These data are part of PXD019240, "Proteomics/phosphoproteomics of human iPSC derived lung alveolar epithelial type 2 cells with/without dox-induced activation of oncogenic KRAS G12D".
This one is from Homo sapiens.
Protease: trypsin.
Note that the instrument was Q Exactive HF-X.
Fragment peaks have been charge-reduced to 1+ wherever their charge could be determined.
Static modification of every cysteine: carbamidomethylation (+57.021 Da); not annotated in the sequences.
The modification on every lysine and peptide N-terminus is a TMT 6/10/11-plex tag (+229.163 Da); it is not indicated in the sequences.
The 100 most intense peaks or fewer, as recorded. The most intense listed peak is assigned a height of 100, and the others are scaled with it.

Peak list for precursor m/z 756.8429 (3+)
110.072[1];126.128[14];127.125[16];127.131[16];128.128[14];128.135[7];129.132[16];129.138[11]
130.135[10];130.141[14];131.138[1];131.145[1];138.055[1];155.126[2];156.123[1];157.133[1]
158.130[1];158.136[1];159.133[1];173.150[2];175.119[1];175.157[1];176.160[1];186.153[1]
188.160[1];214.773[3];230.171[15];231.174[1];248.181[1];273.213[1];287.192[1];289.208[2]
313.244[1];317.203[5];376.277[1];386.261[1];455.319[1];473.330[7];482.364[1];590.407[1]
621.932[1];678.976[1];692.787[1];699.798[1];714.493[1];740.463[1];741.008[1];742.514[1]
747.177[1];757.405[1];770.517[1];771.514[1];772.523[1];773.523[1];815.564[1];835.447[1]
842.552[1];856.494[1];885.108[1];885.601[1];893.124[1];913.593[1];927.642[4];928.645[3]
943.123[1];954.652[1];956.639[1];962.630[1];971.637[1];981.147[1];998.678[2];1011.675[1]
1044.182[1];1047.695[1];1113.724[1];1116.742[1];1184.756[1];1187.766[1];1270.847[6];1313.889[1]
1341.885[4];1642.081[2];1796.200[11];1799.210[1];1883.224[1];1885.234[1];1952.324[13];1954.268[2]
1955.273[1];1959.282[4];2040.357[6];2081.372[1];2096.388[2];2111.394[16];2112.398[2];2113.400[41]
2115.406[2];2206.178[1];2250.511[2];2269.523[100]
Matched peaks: {"129.13": "reporter ion", "127.13": "reporter ion", "127.13": "reporter ion", "230.17": "cleaved tag", "126.13": "reporter ion", "128.13": "reporter ion", "130.14": "reporter ion", "1952.32": "y(10)", "1796.20": "b(9)", "129.14": "reporter ion", "130.14": "reporter ion", "128.14": "reporter ion", "473.33": "y(2)", "1270.85": "b(6)", "317.20": "b(1)", "927.64": "y(4)", "1341.89": "b(7)", "928.65": "y(4) isotope", "289.21": "a(1)", "998.68": "y(5)", "842.55": "b(4)", "231.17": "cleaved tag isotope", "1313.89": "a(7)", "455.32": "y(2)-H2O", "376.28": "y(1)", "913.59": "b(5)", "386.26": "a(2)", "131.15": "reporter ion", "131.14": "reporter ion", "954.65": "int PAKAK", "885.60": "a(5)"}
Best hit: SPAKAKAPKPK
Confidence: very strong, 99%
Other contenders: none found
Elemental formula: C91[13C]20H191N20[15N]5O23; Calculated monoisotopic mass: 2267.5067 Da; Mass error: +0.1 ppm; Share of listed intensity explained: 48%; Source protein: Histone H1.3 (H1-3, P16402); Organism: Homo sapiens; Order taken from the database: P2-K4, P8-K9